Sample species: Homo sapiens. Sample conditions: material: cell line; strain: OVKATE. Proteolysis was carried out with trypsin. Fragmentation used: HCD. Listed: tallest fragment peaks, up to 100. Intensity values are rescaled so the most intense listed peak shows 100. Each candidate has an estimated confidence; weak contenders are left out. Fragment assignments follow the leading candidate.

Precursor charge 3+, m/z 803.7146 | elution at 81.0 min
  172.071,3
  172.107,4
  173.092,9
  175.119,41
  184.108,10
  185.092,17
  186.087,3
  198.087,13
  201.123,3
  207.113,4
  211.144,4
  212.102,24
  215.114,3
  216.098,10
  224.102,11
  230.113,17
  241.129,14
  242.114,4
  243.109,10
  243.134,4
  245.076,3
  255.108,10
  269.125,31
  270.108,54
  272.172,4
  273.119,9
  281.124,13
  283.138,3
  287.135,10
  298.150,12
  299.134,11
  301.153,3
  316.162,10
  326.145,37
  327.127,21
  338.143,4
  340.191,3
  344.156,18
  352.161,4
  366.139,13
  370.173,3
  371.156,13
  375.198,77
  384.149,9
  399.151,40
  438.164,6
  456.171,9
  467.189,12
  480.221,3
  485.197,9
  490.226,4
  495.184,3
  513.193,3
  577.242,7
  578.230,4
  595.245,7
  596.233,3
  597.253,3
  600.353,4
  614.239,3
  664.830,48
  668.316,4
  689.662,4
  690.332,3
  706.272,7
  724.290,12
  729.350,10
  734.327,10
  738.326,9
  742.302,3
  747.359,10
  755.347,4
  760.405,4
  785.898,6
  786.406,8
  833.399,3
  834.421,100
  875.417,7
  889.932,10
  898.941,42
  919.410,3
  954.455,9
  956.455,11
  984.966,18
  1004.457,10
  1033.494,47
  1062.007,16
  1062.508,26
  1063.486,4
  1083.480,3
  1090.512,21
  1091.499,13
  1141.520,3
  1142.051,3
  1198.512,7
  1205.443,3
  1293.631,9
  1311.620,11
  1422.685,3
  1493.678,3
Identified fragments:
- 175.12: y(1)
- 375.20: y(3)
- 490.23: y(4)
- 690.33: y(6)
- 747.36: y(7)
- 875.42: y(8)
- 1004.46: y(9)
- 664.83: y(12)++
- 729.35: y(13)++
- 785.90: y(14)++
- 834.42: y(15)++
- 898.94: y(16)++
- 956.46: y(17)++
- 984.97: y(18)++
- 1033.49: y(19)++
- 1062.01: y(20)++
- 1090.51: y(21)++
- 230.11: b(3)
- 287.14: b(4)
- 344.16: b(5)
- 742.30: b(9)
- 1311.62: y(12)-NH3
- 889.93: y(16)-H2O++
- 212.10: b(3)-H2O
- 269.13: b(4)-H2O
- 326.15: b(5)-H2O
- 480.22: b(7)-H2O
- 595.25: b(8)-H2O
- 724.29: b(9)-H2O
- 316.16: a(5)
- 173.09: internal AT
- 186.09: internal QG
- 198.09: internal TGG-H2O
- 201.12: internal SL
- 211.14: internal PL
- 216.10: internal TGG
- 243.13: internal LE
- 245.08: internal DE
- 255.11: internal QGS-H2O
- 270.11: internal PGD
- 273.12: internal QGS
- 327.13: internal GPGD
- 399.15: internal PGDE
- 786.41: y(14)++ M+1
- 1062.51: y(20)++ M+1
Proposed peptide: GATGGPGDEPLEPAREQGSLDAER
Conf.: 0.99
Elemental formula: C98H157N31O40
Monoisotopic mass: 2408.1204 Da
Bond coverage: 17 of 23
From protein: LIM domain-containing protein ajuba (AJUBA, Q96IF1)
Position in protein: 51-74
Precursor neutral mass: 2408.122 Da
Order not fixed by the main ion series: G1-T3, P13-R15, S19-L20, A22-E23